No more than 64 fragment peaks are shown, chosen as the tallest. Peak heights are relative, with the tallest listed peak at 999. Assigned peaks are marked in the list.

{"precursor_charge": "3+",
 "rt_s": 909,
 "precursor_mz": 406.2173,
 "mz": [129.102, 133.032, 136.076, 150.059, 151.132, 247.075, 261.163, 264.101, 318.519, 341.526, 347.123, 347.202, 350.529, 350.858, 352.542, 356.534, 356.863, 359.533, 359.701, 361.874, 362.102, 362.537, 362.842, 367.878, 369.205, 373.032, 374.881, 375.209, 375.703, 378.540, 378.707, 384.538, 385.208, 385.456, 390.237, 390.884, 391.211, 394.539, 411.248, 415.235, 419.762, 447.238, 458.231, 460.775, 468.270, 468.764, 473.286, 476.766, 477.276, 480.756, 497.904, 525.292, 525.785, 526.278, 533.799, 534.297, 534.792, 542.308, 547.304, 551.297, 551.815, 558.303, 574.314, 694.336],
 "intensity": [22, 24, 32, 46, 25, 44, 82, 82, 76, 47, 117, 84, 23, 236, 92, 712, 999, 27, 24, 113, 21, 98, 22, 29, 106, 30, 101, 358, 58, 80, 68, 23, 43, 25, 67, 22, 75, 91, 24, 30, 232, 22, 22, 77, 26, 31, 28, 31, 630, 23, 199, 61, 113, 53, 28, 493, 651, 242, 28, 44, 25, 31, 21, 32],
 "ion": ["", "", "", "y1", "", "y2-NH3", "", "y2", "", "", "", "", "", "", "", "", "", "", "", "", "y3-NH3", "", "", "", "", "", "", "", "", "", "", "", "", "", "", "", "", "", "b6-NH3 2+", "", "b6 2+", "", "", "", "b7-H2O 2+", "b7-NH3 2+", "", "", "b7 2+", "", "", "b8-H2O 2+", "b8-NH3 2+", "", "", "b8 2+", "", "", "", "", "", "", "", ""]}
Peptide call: RRKFLHDNM
ID confidence: 0.90
Modified residues: none
Precursor error: +0.5 ppm
Share of listed intensity explained: 24%
Backbone bonds with an ion: 3 of 8
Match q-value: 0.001
Order not shown by the fragments: R1-H6

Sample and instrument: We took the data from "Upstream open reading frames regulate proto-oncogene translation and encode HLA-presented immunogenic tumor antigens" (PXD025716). Material from Homo sapiens was analysed. Sample conditions: material: CD34-enriched hematopoietic progenitor cells from mobilized blood; clinical group: benign (no hematological malignancy); extract: HLA class I peptides (W6/32 immunoaffinity); method: nano-LC-MS/MS, Orbitrap Fusion Lumos, CID, positive. These are peptides measured without any protease digest. Fragmentation used: CID.